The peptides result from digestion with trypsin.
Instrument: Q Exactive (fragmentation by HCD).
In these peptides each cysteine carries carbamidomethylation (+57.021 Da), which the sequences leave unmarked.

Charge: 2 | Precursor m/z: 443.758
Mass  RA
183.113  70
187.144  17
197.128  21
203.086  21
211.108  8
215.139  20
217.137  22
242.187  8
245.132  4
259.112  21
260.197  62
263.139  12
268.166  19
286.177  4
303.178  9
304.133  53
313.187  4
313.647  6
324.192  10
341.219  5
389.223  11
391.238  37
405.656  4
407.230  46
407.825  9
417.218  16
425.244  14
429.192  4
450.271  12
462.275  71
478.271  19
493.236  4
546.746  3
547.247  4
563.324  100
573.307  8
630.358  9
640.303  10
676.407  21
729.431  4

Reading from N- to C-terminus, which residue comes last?
Lysine, written K.

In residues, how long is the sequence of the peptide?
8 residues.

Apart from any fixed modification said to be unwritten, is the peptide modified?
Yes. What should be reported: cyclisation to pyroglutamate on the N-terminus.

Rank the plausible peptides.
(-17.03)-QVLTAMIK, probability 99%

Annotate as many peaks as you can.
183.113 [a2], 187.144 [int. LT-CO], 197.128 [int. LT-H2O], 203.086 [int. AM], 211.108 [b2], 215.139 [int. LT], 217.137 [int. MI-CO], 242.187 [y2-H2O], 245.132 [int. MI], 260.197 [y2], 268.166 [int. LTA-H2O], 286.177 [int. LTA], 304.133 [int. TAM], 324.192 [b3], 391.238 [y3], 407.230 [b4-H2O], 417.218 [int. LTAM], 425.244 [b4], 462.275 [y4], 478.271 [b5-H2O], 563.324 [y5], 676.407 [y6]

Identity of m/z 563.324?
The ion observed at m/z 563.324 is y5. It represents the last 5 residues (TAMIK), charge 1+.

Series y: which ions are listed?
y2, y3, y4, y5 and y6.

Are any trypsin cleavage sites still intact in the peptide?
None present.

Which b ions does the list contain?
b2, b3 and b4.